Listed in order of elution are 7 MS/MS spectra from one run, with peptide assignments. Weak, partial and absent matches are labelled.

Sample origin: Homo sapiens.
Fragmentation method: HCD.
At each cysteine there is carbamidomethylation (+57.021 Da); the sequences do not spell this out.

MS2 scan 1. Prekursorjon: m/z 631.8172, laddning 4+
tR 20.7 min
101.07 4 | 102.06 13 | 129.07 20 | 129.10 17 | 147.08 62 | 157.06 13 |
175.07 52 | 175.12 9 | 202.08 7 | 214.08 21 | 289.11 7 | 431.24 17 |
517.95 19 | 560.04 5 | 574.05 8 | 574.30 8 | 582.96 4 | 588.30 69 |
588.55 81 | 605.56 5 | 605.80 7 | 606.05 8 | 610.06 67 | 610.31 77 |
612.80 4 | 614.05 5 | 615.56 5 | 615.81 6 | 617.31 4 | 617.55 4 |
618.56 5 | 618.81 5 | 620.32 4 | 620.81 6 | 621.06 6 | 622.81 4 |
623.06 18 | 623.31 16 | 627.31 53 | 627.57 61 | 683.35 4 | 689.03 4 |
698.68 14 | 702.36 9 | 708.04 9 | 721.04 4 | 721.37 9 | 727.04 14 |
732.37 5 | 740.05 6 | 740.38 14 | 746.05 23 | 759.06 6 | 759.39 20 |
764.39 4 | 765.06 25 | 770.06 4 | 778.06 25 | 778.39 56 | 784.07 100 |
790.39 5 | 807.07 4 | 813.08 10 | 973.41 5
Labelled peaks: y1 = 175.12; y4 = 431.24; y14+++ = 517.95; y20+++ = 689.03; y21+++ = 708.04; y22+++ = 727.04; y23+++ = 746.05; y24+++ = 765.06; y24++++ = 574.05; y25++++ = 588.30; y26+++ = 813.08; y26++++ = 610.06; b2 = 175.07; b4 = 289.11; b13 = 973.41; b23+++ = 698.68; b2-H2O = 157.06; b3-H2O = 214.08; b19-H2O++ = 790.39; a2 = 147.08; precursor-H2O++++ = 627.31; precursor-NH3++++ = 627.57; internal-SGG = 202.08; immonium Q = 101.07; immonium E = 102.06; y24++++ isotope = 574.30; y25++++ isotope = 588.55; y26++++ isotope = 610.31
Peptide: SSGGGGGGGGGREGLLGQRRPQDGQAR - 90%

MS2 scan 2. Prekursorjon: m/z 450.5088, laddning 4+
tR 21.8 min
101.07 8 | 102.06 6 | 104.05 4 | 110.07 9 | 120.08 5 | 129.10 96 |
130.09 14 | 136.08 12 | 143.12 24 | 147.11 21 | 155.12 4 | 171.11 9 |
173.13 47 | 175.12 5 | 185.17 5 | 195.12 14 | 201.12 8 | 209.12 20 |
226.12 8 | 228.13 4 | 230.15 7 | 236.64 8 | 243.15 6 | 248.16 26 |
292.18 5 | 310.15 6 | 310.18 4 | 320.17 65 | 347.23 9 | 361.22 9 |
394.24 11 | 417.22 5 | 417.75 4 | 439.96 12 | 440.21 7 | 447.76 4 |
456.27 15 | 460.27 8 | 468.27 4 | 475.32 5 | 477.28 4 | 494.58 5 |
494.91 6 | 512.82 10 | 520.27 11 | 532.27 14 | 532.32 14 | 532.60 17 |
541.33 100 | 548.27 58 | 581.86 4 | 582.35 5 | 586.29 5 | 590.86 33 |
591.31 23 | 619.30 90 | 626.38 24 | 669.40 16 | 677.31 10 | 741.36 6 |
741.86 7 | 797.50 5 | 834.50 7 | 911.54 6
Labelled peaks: y1 = 147.11; y2 = 248.16; y3 = 347.23; y4 = 475.32; y6 = 669.40; y7 = 797.50; y8 = 911.54; y8++ = 456.27; y9++ = 512.82; y10++ = 541.33; y10+++ = 361.22; y11++ = 590.86; y11+++ = 394.24; y12++ = 626.38; b2 = 320.17; b3 = 417.22; b3++ = 209.12; b4 = 548.27; b5 = 619.30; b5++ = 310.15; y1-H2O = 129.10; y1-NH3 = 130.09; y2-H2O = 230.15; y8-NH3++ = 447.76; y10-H2O++ = 532.32; y11-H2O++ = 581.86; y11-NH3++ = 582.35; a2 = 292.18; a4 = 520.27; a5 = 591.31; internal-AV-CO = 143.12; internal-AV = 171.11; internal-VT-CO = 173.13; internal-VT = 201.12; internal-LN = 228.13; internal-NK = 243.15; immonium M = 104.05; immonium H = 110.07; immonium Y = 136.08
Peptide: RYPMAVGLNKGHKVTK - 99%

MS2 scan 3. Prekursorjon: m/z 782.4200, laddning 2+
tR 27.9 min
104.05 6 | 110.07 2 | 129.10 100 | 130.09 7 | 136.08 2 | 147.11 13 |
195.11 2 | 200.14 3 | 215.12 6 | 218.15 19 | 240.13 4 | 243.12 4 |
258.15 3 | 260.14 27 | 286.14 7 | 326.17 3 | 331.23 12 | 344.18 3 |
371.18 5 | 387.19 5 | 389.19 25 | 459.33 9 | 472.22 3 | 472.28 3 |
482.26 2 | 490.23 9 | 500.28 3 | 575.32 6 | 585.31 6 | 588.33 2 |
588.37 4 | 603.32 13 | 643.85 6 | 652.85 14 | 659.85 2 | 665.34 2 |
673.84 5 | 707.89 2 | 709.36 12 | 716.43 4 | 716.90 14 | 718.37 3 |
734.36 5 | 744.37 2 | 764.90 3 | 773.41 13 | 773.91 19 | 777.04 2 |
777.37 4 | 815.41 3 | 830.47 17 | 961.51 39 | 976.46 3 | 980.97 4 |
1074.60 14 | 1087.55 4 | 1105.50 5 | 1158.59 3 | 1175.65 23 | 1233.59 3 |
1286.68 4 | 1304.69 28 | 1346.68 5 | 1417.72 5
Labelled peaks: y1 = 147.11; y2 = 218.15; y3 = 331.23; y4 = 459.33; y5 = 588.37; y6 = 716.43; y7 = 830.47; y8 = 961.51; y9 = 1074.60; y10 = 1175.65; y10++ = 588.33; y11 = 1304.69; y11++ = 652.85; y12++ = 716.90; b2 = 260.14; b3 = 389.19; b4 = 490.23; b5 = 603.32; b6 = 734.36; b8 = 976.46; b9 = 1105.50; b10 = 1233.59; b11 = 1346.68; b11++ = 673.84; b12 = 1417.72; b12++ = 709.36; y1-H2O = 129.10; y1-NH3 = 130.09; y2-H2O = 200.14; y11-H2O = 1286.68; y11-H2O++ = 643.85; y12-H2O++ = 707.89; b2-NH3 = 243.12; b3-H2O = 371.18; b4-H2O = 472.22; b5-H2O = 585.31; a5 = 575.32; precursor-H2O++ = 773.41; precursor-NH3++ = 773.91; internal-KE-H2O = 240.13; internal-KE = 258.15; internal-ETI-H2O = 326.17; internal-ETI = 344.18; internal-KETI = 472.28; immonium M = 104.05
Peptide: MKETIMNQEKLAK - 99%

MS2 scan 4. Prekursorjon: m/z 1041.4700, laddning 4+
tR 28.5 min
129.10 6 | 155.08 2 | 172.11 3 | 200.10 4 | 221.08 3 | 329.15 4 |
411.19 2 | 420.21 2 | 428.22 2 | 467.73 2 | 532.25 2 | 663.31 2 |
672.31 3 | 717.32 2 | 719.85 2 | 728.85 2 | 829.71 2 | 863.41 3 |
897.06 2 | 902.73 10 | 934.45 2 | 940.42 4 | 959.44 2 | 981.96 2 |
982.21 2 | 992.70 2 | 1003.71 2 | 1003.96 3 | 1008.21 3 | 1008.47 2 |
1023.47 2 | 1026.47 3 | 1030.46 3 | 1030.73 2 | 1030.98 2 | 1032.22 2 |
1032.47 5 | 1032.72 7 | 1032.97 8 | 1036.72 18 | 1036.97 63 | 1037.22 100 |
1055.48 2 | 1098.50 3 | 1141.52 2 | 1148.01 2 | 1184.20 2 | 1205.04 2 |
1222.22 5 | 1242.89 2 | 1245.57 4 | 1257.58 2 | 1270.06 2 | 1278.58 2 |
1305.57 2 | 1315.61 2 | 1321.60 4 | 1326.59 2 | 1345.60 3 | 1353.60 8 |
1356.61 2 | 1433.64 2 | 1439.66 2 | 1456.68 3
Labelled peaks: y2 = 221.08; y4 = 420.21; y8 = 863.41; y9 = 934.45; y9++ = 467.73; y10++ = 532.25; y14 = 1433.64; y14++ = 717.32; y22++ = 1148.01; y24++ = 1270.06; y25++ = 1305.57; y31+++ = 1098.50; y32+++ = 1141.52; y33+++ = 1184.20; y34+++ = 1222.22; y36++++ = 959.44; y38+++ = 1345.60; b2 = 200.10; b3 = 329.15; b4 = 428.22; b12++ = 672.31; b13 = 1456.68; b13++ = 728.85; b23++ = 1257.58; b4-NH3 = 411.19; b12-NH3 = 1326.59; b12-H2O++ = 663.31; b13-NH3 = 1439.66; b13-H2O++ = 719.85; b25-H2O++ = 1356.61; a2 = 172.11; precursor-H2O++++ = 1036.97; precursor-NH3++++ = 1037.22
Peptide: QAEVANQETKEDLPAEN[Deamidated]GETKTEESPASDEAGEKEAKSD - 70% / QAEVANQETKEDLPAENGETKTEESPASDEAGEKEAKSD picked at isotope +1 - 25%

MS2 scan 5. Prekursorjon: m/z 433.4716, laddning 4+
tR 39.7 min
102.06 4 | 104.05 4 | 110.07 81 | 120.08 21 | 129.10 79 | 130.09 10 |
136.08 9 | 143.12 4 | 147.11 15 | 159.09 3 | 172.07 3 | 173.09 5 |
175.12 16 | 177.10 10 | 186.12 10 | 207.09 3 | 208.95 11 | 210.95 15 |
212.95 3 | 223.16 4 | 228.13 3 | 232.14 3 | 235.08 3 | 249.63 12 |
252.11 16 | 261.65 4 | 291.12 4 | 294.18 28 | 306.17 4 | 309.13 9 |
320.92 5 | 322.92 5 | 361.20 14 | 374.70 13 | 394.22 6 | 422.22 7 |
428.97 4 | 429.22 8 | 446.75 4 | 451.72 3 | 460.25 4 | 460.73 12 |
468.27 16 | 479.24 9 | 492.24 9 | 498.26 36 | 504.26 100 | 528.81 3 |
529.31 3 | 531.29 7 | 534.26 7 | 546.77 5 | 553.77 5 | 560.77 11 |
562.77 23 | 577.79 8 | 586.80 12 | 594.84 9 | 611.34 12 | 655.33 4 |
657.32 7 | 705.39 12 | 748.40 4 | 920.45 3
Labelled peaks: y1 = 175.12; y2 = 361.20; y3 = 498.26; y3++ = 249.63; y4 = 611.34; y4++ = 306.17; y5 = 748.40; y5++ = 374.70; y7 = 920.45; y7++ = 460.73; y8++ = 534.26; y9++ = 562.77; y11++ = 655.33; b2 = 252.11; b3 = 309.13; b4 = 422.22; b5 = 479.24; b10++ = 492.24; b11++ = 560.77; y7-H2O++ = 451.72; y9-H2O++ = 553.77; b2-NH3 = 235.08; b3-H2O = 291.12; a4 = 394.22; precursor-H2O++++ = 428.97; precursor-NH3++++ = 429.22; internal-NG = 172.07; internal-GK = 186.12; internal-GLG = 228.13; immonium H = 110.07; immonium F = 120.08; immonium W = 159.09
Peptide: HNGLGKGFGDHIHWR - 99%

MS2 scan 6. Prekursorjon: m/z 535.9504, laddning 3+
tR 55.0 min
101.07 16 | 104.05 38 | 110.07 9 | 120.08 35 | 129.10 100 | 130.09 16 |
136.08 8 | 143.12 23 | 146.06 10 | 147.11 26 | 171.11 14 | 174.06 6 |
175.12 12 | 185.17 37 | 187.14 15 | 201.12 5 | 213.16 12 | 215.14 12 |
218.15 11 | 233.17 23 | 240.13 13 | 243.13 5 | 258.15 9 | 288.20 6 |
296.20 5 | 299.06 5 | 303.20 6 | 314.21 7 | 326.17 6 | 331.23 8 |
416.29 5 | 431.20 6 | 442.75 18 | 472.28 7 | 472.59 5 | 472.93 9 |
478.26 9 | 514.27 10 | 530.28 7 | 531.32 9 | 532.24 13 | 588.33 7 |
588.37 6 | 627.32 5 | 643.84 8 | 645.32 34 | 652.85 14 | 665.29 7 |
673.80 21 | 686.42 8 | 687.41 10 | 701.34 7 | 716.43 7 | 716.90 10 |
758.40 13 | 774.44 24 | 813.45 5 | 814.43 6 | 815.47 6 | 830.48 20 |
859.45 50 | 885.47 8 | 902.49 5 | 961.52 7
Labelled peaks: y1 = 147.11; y2 = 218.15; y3 = 331.23; y5 = 588.37; y6 = 716.43; y7 = 830.48; y8 = 961.52; y10++ = 588.33; y11++ = 652.85; y12++ = 716.90; y12+++ = 478.26; b1 = 174.06; b3 = 431.20; b4 = 532.24; y1-H2O = 129.10; y1-NH3 = 130.09; y2-NH3 = 201.12; y3-NH3 = 314.21; y7-NH3 = 813.45; y11-H2O++ = 643.84; b5-H2O = 627.32; a1 = 146.06; precursor-NH3+++ = 530.28; internal-KETI = 472.28; immonium Q = 101.07; immonium M = 104.05
Peptide: [Acetyl]-MKETIMNQEKLAK - 99%

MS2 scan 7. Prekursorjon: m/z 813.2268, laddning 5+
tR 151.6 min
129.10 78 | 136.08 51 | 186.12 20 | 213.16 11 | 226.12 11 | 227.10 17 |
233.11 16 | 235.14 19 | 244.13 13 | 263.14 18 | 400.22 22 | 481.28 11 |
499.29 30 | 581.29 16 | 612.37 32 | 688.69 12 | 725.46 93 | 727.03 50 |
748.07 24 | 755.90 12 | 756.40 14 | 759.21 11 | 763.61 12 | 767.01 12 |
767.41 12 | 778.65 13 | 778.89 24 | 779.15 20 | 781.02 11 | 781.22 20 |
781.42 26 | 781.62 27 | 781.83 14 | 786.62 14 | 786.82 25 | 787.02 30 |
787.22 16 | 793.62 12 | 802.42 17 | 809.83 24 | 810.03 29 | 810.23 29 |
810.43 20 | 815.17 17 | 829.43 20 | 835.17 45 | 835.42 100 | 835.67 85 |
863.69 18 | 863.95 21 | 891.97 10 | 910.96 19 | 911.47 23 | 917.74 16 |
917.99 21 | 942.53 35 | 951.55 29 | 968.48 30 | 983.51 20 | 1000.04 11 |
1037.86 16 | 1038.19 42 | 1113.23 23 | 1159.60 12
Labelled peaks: y2 = 233.11; y5 = 581.29; y13++ = 755.90; y14++ = 829.43; y15++ = 910.96; y16++ = 968.48; y17+++ = 688.69; y18+++ = 727.03; y26+++ = 983.51; y27+++ = 1037.86; y29+++ = 1113.23; b4 = 400.22; b5 = 499.29; b6 = 612.37; b7 = 725.46; b9 = 951.55; b18++ = 942.53; b19++ = 1000.04; b21+++ = 748.07; b22+++ = 802.42; b5-H2O = 481.28; a2 = 129.10; a3 = 244.13; precursor-NH3^5 = 809.83; internal-GK = 186.12; internal-VL = 213.16; internal-PE = 227.10; internal-YV-CO = 235.14; internal-YV = 263.14; immonium Y = 136.08; y13++ isotope = 756.40; precursor-NH3^5 isotope = 810.03; precursor-NH3^5 2nd isotope = 810.23; precursor-NH3^5 3rd isotope = 810.43; y15++ isotope = 911.47; y27+++ isotope = 1038.19
Peptide: VGDKVLLPEYGGTKVVLDDKDYFLFRDGDILGKYVD - 90%